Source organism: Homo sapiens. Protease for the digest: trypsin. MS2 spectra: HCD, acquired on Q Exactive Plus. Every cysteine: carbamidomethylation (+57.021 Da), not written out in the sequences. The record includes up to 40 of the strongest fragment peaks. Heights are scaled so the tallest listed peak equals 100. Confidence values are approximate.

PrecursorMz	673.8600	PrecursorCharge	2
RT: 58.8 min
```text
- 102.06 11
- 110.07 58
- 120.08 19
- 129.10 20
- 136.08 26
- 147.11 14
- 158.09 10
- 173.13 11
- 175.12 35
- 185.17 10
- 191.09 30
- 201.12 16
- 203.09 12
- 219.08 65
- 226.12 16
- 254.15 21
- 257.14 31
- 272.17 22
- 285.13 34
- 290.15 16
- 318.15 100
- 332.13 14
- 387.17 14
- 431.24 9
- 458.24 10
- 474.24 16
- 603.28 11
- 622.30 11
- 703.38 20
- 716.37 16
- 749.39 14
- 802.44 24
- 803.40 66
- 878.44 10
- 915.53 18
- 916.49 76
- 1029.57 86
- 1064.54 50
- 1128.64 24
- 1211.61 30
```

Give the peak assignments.
102.06 -> Imm-E, 158.09 -> y1-NH3+, 173.13 -> LS-CO internal, 175.12 -> y1+, 191.09 -> a2+, 201.12 -> LS internal, 219.08 -> b2+, 254.15 -> b3-CH4SO+, 290.15 -> a3+, 318.15 -> b3+, 474.24 -> y4+, 603.28 -> y5+, 716.37 -> y6+, 803.40 -> y7+, 916.49 -> y8+, 1029.57 -> y9+, 1128.64 -> y10+

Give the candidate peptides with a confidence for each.
M(+15.99)AVILSLEQGNR
Confidence: 0.99
Runners-up: none in contention
Probably mixed in: HFSVEGQLEFR (2+), giving 285.13 -> b2+, 749.39 -> y6+, 878.44 -> y7+, 1064.54 -> y9+, 1211.61 -> y10+